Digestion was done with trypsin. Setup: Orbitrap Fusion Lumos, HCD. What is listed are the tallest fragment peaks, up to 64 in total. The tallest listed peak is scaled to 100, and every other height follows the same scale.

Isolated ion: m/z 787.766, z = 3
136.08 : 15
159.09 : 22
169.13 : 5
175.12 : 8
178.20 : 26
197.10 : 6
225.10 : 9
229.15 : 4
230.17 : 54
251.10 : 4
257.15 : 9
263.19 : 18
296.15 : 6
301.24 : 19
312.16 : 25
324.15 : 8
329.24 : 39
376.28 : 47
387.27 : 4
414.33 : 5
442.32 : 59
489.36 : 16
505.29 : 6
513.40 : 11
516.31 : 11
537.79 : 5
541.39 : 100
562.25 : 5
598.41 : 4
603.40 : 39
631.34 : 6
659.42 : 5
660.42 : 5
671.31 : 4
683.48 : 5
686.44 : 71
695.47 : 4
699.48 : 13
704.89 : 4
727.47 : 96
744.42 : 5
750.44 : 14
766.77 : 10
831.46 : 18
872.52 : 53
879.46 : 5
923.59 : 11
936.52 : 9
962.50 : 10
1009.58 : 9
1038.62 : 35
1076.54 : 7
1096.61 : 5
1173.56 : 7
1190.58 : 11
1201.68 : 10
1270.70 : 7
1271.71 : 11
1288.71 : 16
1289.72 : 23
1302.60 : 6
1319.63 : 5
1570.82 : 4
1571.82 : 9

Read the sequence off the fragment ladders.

The precursor at m/z 787.766 with charge 3+ has a neutral mass of 2360.276 Da.

y fragments, read from the C-terminus, starting with one water and one proton (19.018):
y1 376.28: +357.26 = K(+229.16)
y2 489.36: +113.08 = L/I
y3 603.40: +114.04 = N
y4 750.44: +147.04 = M(+15.99)
y5 936.52: +186.08 = W
From the last y ion to the intact peptide (MH+): 1424.76 = unidentified residues

Here is the b series, read from the N-terminus and starting from a proton (1.007):
b1 329.24: +328.23 = V with the terminal +229.16
b2 442.32: +113.08 = L/I
b3 541.39: +99.07 = V
b4 727.47: +186.08 = W
b6 923.59: +196.12 = maybe P + V; order not shown
b7 1038.62: +115.03 = D
b8 1201.68: +163.06 = Y
b9 1288.71: +87.03 = S

From b 1288.71, y 936.52 and the neutral mass: 137.06 = H

Together the steps give [TMT6plex]-VLVW[gap 196.12]DYSHWM[Oxidation]NLK[TMT6plex], with each open stretch written as its mass. Read L as L or I.

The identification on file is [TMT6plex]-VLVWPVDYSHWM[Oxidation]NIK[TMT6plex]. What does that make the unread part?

196.12: PV, 196.121 by calculation
Peptide mass: 2360.276 Da (calculated).

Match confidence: confident
Labelled peaks:
  136.08 Imm-Y
  159.09 Imm-W
  197.10 internal-SH-CO
  225.10 internal-SH
  230.17 tag ion
  251.10 internal-YS
  296.15 internal-HW-CO
  301.24 a1
  312.16 internal-PVD
  324.15 internal-HW
  329.24 b1
  376.28 y1
  414.33 a2
  442.32 b2
  489.36 y2
  513.40 a3
  541.39 b3
  562.25 internal-PVDYS
  603.40 y3
  686.44 y4-CH4SO
  699.48 a4
  727.47 b4
  750.44 y4
  872.52 y5-CH4SO
  923.59 b6
  936.52 y5
  1009.58 y6-CH4SO
  1038.62 b7
  1096.61 y7-CH4SO
  1201.68 b8
  1270.70 b9-H2O
  1271.71 b9-H2O isotope
  1288.71 b9
  1289.72 b9 isotope
  1570.82 y11-CH4SO